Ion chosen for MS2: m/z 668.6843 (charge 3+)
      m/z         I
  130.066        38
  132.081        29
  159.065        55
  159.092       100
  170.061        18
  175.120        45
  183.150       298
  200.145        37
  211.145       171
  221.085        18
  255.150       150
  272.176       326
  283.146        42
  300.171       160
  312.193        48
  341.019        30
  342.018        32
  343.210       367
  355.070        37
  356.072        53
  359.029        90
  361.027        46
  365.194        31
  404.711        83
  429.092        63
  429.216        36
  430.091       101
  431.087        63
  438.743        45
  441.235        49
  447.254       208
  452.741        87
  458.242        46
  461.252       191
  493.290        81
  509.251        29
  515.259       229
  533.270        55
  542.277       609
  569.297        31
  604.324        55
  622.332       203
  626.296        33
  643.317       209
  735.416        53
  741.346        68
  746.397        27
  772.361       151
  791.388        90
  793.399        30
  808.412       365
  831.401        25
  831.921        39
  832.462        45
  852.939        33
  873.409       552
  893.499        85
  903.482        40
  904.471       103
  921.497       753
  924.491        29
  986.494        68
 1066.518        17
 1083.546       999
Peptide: WLEKNHIPITEQGDAPR
Reliability: 99%
Not ruled out: nothing close
Mods: none; Formula: C89H138N26O27; Calculated monoisotopic mass: 2003.0225 Da; Error: +4.3 ppm; Matched intensity: 79%; Organism: Homo sapiens
Fragment annotation: {"W immonium": 159.092, "y1": 175.120, "int IP-CO": 183.150, "int IP": 211.145, "y2": 272.176, "b2": 300.171, "int PIT": 312.193, "y3": 343.210, "int NHI": 365.194, "b6(2+)": 404.711, "b3": 429.216, "int PITE": 441.235, "b7-NH3(2+)": 452.741, "b7(2+)": 461.252, "int KNHI": 493.290, "int EKNH": 509.251, "y5": 515.259, "y10-H2O(2+)": 533.270, "y10(2+)": 542.277, "int PITEQ": 569.297, "y6-NH3": 626.296, "y6": 643.317, "y7": 772.361, "b6-NH3": 791.388, "b6": 808.412, "y15(2+)": 852.939, "y8": 873.409, "a7": 893.499, "b7-H2O": 903.482, "b7-NH3": 904.471, "b7": 921.497, "y9": 986.494, "y10-NH3": 1066.518, "y10": 1083.546}

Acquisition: Sample species: Homo sapiens. Digestion protease: trypsin. Peptides were fragmented with HCD.